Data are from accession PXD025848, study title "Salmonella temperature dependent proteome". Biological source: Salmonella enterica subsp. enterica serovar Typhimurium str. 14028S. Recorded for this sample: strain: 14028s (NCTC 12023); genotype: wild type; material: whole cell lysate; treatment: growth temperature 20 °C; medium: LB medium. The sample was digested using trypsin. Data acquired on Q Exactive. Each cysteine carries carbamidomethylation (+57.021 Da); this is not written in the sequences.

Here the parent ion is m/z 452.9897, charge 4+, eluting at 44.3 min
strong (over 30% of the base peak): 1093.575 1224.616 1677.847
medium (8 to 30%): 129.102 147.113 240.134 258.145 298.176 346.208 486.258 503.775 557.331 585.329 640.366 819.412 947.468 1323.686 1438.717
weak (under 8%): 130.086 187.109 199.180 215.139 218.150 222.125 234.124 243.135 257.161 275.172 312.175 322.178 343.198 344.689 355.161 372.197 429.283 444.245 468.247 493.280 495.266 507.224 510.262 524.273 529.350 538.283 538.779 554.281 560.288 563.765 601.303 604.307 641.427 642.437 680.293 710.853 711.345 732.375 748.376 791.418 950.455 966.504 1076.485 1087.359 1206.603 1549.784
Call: LEKDVMSQRQTFAQK
Confidence: 99%
Precursor mass error: +2.6 ppm
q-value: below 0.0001
Order not fixed by the main ion series: L1-E2, Q8-T11
Peak identities:
y1: 147.113
y2: 275.172
y3: 346.208
y4: 493.280
y8 2+: 503.775
y9: 1093.575
y10: 1224.616
y11: 1323.686
y12: 1438.717
b2: 243.135
b4: 486.258
b5: 585.329
b12 2+: 732.375
y1-H2O: 129.102
y1-NH3: 130.086
y2-H2O: 257.161
y2-NH3: 258.145
y8-NH3 2+: 495.266
y9-H2O 2+: 538.283
y9-NH3 2+: 538.779
y10-H2O: 1206.603
y12-H2O 2+: 710.853
y12-NH3 2+: 711.345
y13-NH3: 1549.784
y14-H2O: 1677.847
b4-H2O: 468.247
a2: 215.139
a5: 557.331
KDV internal: 343.198
SQR internal: 372.197